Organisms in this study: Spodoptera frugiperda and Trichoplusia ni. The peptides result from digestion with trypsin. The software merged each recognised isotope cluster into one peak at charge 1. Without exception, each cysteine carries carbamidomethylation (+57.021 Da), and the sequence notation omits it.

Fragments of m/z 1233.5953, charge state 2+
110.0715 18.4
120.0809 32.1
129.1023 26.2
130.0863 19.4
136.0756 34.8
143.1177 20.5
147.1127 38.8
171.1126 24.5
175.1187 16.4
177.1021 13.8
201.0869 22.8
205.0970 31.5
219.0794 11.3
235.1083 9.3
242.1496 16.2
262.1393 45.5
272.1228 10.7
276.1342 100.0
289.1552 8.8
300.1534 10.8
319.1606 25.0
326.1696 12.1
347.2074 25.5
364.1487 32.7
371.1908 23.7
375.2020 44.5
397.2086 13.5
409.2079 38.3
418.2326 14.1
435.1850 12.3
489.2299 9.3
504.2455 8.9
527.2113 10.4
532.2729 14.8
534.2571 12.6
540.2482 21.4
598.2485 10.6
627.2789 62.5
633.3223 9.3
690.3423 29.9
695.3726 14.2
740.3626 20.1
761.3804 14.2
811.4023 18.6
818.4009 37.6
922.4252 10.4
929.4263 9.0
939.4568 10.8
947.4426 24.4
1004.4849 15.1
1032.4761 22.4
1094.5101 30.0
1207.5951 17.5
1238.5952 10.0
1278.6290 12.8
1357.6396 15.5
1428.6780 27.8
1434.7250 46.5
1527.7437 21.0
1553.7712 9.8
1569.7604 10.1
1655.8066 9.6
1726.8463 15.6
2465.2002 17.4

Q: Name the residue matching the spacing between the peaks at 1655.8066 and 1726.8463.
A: Gap 71.0397: alanine (A), residue mass 71.0371.

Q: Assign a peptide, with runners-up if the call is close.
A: GFAVIEYDHPVEAVQAISMFDK (prob. 0.90)

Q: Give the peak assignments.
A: 276.1342 is b3; 627.2789 is y5; 1434.7250 is y13; 262.1393 is y2; 375.2020 is b4; 147.1127 is y1; 409.2079 is y3; 136.0756 is Imm-Y; 120.0809 is Imm-F; 205.0970 is b2; 1428.6780 is b13; 129.1023 is y1-H2O; 347.2074 is a4; 171.1126 is int AV; 201.0869 is int EA; 1032.4761 is b9; 540.2482 is y4; 1527.7437 is b14; 143.1177 is int AV-CO; 740.3626 is y6; 130.0863 is y1-NH3; 811.4023 is y7; 110.0715 is Imm-H; 1726.8463 is b16; 1357.6396 is b12; 1004.4849 is a9; 177.1021 is a2; 397.2086 is int PVEA; 326.1696 is int PVE; 219.0794 is int SM; 300.1534 is int VEA; 939.4568 is y8; 922.4252 is y8-NH3; 1238.5952 is y11; 1553.7712 is y14-H2O; 1655.8066 is b15

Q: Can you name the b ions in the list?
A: b2, b3, b4, b9, b12, b13, b14, b15 and b16.

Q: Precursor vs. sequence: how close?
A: From the calculated m/z, 1233.6041, an error of -7.2 ppm follows.